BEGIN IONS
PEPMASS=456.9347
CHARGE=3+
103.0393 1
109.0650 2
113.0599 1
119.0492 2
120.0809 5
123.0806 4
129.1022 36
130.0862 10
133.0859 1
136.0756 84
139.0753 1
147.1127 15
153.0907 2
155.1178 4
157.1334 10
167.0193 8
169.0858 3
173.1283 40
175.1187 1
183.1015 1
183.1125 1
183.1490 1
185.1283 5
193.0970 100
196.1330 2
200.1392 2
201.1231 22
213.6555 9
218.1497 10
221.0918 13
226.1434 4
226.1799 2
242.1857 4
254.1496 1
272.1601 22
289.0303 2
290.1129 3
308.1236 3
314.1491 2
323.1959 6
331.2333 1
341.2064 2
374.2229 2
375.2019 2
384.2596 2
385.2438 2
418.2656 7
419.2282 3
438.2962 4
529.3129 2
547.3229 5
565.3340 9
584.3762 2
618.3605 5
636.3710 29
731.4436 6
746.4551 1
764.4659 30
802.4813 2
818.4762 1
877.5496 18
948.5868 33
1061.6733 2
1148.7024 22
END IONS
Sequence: GYSIALKAFSLAK, high
Mods: none; Precursor error: +0.7 ppm; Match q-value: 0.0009
Assignments: a2 (193.10) | Y immonium (136.08) | y1-18 (129.10) | y9 (948.59) | y7 (764.47) | y6 (636.37) | internal SIA (272.16) | y11 (1148.70) | y2-17 (201.12) | y8 (877.55) | y1 (147.11) | b2 (221.09) | y2 (218.15) | y1-17 (130.09) | internal IA-28 (157.13) | y5 (565.33) | y4 (418.27) | y5-18 (547.32) | internal IA (185.13) | y6-18 (618.36) | F immonium (120.08) | internal LK (242.19) | b3 (308.12) | internal AFSL (419.23) | b3-18 (290.11) | internal ALKA (384.26) | y2-18 (200.14) | y10 (1061.67) | y7-17^2 (374.22) | internal SIAL (385.24) | y3 (331.23) | y7-18 (746.46) | internal SIA-18 (254.15)

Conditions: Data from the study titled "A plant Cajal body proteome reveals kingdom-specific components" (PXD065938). Sample species: Nicotiana benthamiana. Sample details: material: leaf; extract: streptavidin-enriched biotinylated proteins; treatment: biotin labelling; method: Q Exactive HF, top7; pooled peak list. Cleaved with trypsin. Processing: isotope clusters collapsed and converted to charge 1; other peaks left as measured.